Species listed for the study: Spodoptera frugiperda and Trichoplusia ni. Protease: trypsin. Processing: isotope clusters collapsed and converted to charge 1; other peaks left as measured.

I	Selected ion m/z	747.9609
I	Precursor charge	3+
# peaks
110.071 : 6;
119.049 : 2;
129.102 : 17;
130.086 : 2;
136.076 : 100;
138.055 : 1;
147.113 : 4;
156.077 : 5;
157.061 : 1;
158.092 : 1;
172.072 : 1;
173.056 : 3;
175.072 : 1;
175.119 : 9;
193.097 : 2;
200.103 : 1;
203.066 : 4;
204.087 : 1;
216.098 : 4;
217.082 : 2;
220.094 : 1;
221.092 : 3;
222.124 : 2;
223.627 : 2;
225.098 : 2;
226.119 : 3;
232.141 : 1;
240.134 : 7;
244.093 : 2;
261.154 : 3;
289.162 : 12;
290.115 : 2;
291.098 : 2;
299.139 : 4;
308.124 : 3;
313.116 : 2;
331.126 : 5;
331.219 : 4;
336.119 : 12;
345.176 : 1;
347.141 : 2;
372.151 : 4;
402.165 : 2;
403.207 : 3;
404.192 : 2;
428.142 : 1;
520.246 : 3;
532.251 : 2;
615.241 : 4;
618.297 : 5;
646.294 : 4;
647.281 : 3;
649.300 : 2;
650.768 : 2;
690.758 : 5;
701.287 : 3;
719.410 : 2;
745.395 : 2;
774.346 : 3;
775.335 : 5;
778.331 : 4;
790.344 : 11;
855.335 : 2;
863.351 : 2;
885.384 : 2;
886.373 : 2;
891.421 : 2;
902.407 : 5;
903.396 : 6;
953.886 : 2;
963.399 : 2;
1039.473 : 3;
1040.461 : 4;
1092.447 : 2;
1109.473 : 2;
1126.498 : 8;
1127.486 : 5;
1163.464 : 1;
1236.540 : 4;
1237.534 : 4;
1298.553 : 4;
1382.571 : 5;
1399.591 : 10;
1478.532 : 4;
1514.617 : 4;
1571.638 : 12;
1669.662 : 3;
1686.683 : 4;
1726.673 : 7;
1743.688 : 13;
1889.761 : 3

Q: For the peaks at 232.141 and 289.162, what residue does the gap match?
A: Observed difference: 57.021. Matching residue: glycine (G). Residue mass: 57.021.

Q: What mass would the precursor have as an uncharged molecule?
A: Mass (neutral) 2240.861 Da, computed as (m/z − 1.00728) × 3.

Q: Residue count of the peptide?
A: Its length is 21 residues.

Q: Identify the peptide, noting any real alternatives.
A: DGYYGN[Deamidated]GDTGDSHQQNENGGR (probable, 95%)

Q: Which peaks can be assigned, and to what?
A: H immonium = 110.071, Y immonium = 136.076, y1-NH3 = 158.092, internal NG = 172.072, b2 = 173.056, internal DS-CO = 175.072, y1 = 175.119, internal GY-CO = 193.097, internal DS = 203.066, internal NE-CO = 216.098, internal DT = 217.082, internal GY = 221.092, internal SH = 225.098, y2 = 232.141, internal NE = 244.093, y3 = 289.162, a3 = 308.124, internal GDTG = 331.126, b3 = 336.119, internal QNE = 372.151, y4 = 403.207, y9^2 = 520.246, y5 = 532.251, y6 = 646.294, y7 = 774.346, y17-H2O^2 = 863.351, y8-NH3 = 885.384, y8 = 902.407, y18^2 = 953.886, y9 = 1039.473, y10-NH3 = 1109.473, y10 = 1126.498, y12 = 1298.553, y13-NH3 = 1382.571, y13 = 1399.591, y14 = 1514.617, y15 = 1571.638, y16-NH3 = 1669.662, y16 = 1686.683, y17-NH3 = 1726.673, y17 = 1743.688, y18-NH3 = 1889.761

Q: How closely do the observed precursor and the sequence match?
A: Expected m/z 747.9603; deviation +0.8 ppm.